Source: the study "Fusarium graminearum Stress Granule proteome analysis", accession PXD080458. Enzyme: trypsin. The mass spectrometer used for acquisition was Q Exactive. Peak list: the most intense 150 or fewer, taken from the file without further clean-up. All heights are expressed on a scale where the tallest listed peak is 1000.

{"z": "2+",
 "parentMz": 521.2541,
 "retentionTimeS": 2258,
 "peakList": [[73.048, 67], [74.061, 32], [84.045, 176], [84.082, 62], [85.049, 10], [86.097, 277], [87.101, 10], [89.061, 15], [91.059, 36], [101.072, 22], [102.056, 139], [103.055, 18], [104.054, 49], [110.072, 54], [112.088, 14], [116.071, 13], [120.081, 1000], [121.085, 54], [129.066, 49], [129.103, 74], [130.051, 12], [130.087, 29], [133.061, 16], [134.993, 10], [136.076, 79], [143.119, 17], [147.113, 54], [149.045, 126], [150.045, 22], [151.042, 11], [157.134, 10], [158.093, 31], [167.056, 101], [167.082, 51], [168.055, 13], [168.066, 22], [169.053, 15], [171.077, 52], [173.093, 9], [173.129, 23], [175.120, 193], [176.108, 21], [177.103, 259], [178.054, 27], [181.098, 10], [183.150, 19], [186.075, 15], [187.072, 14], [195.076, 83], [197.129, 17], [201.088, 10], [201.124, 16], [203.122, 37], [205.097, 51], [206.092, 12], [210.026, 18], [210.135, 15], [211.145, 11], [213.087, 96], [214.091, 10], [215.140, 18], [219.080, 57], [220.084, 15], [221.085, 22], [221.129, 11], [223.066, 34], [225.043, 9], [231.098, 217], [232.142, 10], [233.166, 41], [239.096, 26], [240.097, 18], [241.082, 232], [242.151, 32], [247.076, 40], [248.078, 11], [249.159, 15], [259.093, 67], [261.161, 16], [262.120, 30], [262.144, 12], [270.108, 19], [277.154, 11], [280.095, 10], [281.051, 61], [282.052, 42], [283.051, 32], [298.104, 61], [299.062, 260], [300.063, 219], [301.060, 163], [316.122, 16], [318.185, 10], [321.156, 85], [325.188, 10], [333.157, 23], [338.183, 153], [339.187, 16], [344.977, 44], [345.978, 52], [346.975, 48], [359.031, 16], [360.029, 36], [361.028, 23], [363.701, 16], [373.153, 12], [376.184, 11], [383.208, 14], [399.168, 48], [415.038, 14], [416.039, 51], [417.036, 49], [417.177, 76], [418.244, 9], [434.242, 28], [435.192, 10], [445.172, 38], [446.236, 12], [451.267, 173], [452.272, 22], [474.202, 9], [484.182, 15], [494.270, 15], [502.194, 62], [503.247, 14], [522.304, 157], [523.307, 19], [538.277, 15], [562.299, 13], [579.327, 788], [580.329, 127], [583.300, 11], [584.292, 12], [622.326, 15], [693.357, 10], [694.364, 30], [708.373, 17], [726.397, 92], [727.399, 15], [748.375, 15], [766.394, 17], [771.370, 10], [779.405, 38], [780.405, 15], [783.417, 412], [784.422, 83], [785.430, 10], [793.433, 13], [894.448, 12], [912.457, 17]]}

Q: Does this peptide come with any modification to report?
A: No, none to report.

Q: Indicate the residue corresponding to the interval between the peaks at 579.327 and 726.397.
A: The distance between the peaks is 147.070, which fits the residue mass of phenylalanine (F), 147.068.

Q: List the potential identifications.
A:
#1 EEGFGALYR [99%]

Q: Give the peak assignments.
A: Imm-E-H2O = 84.045, Imm-E-H2O M+1 = 85.049, Imm-L/I = 86.097, Imm-L/I M+1 = 87.101, internal-GA-CO = 101.072, a1 = 102.056, Imm-R-NH3 = 112.088, Imm-F = 120.081, Imm-F M+1 = 121.085, internal-GA = 129.066, Imm-Y = 136.076, y1-NH3 = 158.093, y1 = 175.120, internal-GF-CO = 177.103, internal-EG = 187.072, internal-GF = 205.097, a2 = 231.098, b2-H2O = 241.082, internal-GAL = 242.151, internal-LY-CO = 249.159, b2 = 259.093, internal-GFG = 262.120, internal-LY = 277.154, b3-H2O = 298.104, y2-NH3 = 321.156, internal-GFGA = 333.157, y2 = 338.183, y2 M+1 = 339.187, y6++ = 363.701, y3-NH3 = 434.242, b4-H2O = 445.172, y3 = 451.267, y3 M+1 = 452.272, b5-H2O = 502.194, y5-NH3 = 562.299, y5 = 579.327, y5 M+1 = 580.329, y6 = 726.397, y6 M+1 = 727.399, y7-NH3 = 766.394, y7 = 783.417, y7 M+1 = 784.422, y7 M+2 = 785.430, y8-H2O = 894.448, y8 = 912.457

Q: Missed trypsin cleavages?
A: No missed sites.

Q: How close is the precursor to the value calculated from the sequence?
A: Compared with the calculated m/z (521.2536), the error amounts to +0.9 ppm.

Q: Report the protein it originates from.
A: Uncharacterized protein (FUG_LOCUS323943, A0A2H3G3C8, Gibberella zeae), residues 171 to 179.

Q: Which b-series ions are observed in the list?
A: b2.